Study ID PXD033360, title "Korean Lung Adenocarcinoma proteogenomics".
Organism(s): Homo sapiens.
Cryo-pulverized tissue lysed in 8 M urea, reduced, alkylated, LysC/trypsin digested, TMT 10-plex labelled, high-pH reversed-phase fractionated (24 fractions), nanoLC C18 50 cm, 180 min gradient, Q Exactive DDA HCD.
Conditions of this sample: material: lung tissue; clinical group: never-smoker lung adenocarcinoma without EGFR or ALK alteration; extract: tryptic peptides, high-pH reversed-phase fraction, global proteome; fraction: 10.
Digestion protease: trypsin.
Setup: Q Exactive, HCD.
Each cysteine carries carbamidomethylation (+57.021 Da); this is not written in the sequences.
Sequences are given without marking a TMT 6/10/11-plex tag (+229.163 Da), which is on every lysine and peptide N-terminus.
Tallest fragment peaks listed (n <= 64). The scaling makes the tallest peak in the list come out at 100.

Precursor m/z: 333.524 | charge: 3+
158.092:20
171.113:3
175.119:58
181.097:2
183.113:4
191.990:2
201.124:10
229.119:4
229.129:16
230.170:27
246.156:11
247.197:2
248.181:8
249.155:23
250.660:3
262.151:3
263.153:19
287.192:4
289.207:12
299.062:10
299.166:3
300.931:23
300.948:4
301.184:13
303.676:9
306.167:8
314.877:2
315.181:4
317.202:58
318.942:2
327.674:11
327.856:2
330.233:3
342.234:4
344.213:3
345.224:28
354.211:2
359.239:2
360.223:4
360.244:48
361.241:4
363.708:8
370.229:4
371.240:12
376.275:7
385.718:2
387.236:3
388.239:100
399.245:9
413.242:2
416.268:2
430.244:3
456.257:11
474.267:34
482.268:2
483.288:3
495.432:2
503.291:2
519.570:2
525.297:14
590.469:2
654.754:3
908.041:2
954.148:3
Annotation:
* 175.119 = y1 +R
* 246.156 = y2 +A
* 345.224 = y3 +V
* 474.267 = y4 +Q(deam)
* 306.167 = y5(2+) +H
* 317.202 = b1 +S
* 388.239 = b2 +A
* 525.297 = b3 +H
* 263.153 = b3(2+)
* 327.674 = b4(2+) +Q(deam)
* 158.092 = y1-NH3
* 229.129 = y2-NH3
* 456.257 = y4-H2O
* 370.229 = b2-H2O
* 289.207 = a1
* 360.244 = a2
* 171.113 = internal-VA
* 201.124 = internal-Q(deam)V-CO
* 229.119 = internal-Q(deam)V
* 230.170 = intact tag
Top candidate: SAHQ(deam)VAR
Assignment confidence: very high, 99%
Modifications: deamidation on Q4
Monoisotopic mass: 997.5508 Da
Share of listed intensity explained: 70%
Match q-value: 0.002
From protein: Pyruvate kinase PKM (PKM, P14618)
Protein's organism: Homo sapiens
Precursor neutral mass: 997.550 Da
Residues the ladder does not order: none